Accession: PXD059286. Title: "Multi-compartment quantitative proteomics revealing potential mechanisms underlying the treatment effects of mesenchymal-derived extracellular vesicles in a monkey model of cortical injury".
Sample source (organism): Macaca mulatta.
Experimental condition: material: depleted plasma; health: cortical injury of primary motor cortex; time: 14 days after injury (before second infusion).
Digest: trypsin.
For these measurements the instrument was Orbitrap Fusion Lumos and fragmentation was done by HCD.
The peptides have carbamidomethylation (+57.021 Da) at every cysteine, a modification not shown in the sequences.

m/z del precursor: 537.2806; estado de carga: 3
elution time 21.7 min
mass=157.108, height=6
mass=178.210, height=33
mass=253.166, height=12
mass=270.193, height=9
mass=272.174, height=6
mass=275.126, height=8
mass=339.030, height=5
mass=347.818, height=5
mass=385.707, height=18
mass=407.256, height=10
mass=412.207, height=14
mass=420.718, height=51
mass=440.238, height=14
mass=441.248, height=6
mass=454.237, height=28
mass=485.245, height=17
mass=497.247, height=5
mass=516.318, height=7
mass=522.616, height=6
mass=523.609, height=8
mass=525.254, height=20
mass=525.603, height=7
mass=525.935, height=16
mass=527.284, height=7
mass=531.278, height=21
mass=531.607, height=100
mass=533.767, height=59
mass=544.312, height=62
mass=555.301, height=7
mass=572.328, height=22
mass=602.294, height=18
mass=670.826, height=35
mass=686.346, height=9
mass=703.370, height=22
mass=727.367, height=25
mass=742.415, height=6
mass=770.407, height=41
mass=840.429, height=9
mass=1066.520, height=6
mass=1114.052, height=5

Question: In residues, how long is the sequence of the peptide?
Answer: It has 13 residues.

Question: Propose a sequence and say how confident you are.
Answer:
* IRHHPEHMSGRPR (near certain, 99%)

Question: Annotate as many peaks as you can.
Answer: y1-H2O = 157.108, b2-NH3 = 253.166, b2 = 270.193, y2 = 272.174, internal HH = 275.126, b6++ = 385.707, b3 = 407.256, y7-NH3++ = 412.207, y7++ = 420.718, b7++ = 454.237, y8++ = 485.245, a4 = 516.318, y9-NH3++ = 525.254, b4-NH3 = 527.284, prec-H2O+++ = 531.278, prec-NH3+++ = 531.607, y9++ = 533.767, b4 = 544.312, y5-NH3 = 555.301, y5 = 572.328, y10++ = 602.294, y11++ = 670.826, y6-NH3 = 686.346, y6 = 703.370, a6 = 742.415, b6 = 770.407, y7 = 840.429, y9 = 1066.520